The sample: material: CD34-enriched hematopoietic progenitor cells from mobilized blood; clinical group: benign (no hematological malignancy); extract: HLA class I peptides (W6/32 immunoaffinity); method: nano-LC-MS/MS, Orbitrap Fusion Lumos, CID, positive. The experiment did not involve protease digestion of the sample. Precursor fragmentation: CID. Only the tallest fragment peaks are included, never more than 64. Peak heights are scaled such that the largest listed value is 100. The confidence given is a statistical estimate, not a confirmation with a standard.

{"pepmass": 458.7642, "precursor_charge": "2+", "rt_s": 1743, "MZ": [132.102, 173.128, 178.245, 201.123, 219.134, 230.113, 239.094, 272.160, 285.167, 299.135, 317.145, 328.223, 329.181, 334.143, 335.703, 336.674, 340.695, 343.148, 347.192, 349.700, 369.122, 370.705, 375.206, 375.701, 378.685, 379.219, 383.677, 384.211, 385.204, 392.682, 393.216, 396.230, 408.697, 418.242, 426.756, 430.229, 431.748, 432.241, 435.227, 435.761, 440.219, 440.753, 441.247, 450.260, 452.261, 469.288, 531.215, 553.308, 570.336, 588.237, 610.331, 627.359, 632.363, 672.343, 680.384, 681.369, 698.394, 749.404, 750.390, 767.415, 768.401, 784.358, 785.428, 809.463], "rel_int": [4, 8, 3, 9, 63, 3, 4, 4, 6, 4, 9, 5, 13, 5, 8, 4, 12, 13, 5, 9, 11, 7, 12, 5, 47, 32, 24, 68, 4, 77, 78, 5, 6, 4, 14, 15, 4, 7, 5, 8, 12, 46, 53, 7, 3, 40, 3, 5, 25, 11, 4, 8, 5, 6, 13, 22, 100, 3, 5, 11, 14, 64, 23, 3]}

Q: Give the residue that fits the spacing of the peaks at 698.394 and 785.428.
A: Observed difference: 87.034. Matching residue: serine (S). Residue mass: 87.032.

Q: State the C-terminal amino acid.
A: L/I, leucine or isoleucine.

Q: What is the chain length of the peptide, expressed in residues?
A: 9 residues in total.

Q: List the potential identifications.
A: QRAITGASL
P(correct): 99%

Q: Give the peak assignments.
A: 132.102 [y1], 201.123 [y2-H2O], 219.134 [y2], 230.113 [int TGA], 272.160 [y3-H2O], 285.167 [b2], 317.145 [int TGAS], 329.181 [y4-H2O], 340.695 [b7-H2O²⁺], 347.192 [y4], 349.700 [b7²⁺], 384.211 [b8-H2O²⁺], 393.216 [b8²⁺], 430.229 [y5-H2O], 452.261 [b4-NH3], 469.288 [b4], 553.308 [b5-NH3], 570.336 [b5], 610.331 [b6-NH3], 627.359 [b6], 632.363 [y7], 680.384 [b7-H2O], 681.369 [b7-NH3], 698.394 [b7], 767.415 [b8-H2O], 768.401 [b8-NH3], 785.428 [b8]
Probable second peptide in the scan: DRDSGGPVL, charge 2, m/z 458.23; its peaks: 328.223 [y3], 531.215 [b5], 588.237 [b6], 784.358 [b8]